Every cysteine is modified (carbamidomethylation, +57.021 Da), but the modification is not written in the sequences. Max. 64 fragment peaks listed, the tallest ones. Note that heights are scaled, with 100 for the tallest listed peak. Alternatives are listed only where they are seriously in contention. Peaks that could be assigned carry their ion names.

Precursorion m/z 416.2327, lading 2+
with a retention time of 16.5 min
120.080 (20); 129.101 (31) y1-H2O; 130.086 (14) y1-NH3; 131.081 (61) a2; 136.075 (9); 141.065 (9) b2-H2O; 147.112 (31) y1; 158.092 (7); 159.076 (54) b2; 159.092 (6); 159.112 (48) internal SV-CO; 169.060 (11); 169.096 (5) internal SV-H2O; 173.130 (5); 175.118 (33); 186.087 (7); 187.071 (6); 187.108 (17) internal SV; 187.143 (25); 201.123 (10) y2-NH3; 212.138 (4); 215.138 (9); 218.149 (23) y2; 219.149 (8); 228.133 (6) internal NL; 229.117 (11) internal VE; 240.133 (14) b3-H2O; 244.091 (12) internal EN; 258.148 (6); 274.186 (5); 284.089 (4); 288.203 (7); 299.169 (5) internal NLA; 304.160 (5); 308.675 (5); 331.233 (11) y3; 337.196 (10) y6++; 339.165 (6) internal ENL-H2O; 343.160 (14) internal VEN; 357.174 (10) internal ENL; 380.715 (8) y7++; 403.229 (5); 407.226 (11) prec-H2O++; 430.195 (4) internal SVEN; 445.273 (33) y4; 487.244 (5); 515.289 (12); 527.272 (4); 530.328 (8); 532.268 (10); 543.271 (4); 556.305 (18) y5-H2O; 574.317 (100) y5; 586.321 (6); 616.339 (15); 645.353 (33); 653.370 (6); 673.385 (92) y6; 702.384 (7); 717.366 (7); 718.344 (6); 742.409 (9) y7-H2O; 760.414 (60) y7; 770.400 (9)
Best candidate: ASVENLAK (firm)
Modifications: none
Chemical formula: C35H62N10O13
Precursor error: +1.3 ppm
Cleavages seen: 7 of 7
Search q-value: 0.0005
Source protein: Rho-GAP domain-containing protein (CELE_F23H11.4, H2KZV4)
Position in protein: 717-724
Taxon: Caenorhabditis elegans

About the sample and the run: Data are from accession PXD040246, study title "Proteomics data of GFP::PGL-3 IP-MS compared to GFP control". The sample comes from Caenorhabditis elegans. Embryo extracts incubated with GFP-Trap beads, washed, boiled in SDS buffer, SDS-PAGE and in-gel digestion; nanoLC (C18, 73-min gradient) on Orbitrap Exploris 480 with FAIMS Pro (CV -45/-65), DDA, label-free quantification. Experimental condition: material: embryos; treatment: heat stress (26 °C); extract: GFP-Trap immunoprecipitation. Digestion was done with trypsin. Peptides were fragmented with HCD and the spectra were recorded on Orbitrap Exploris 480.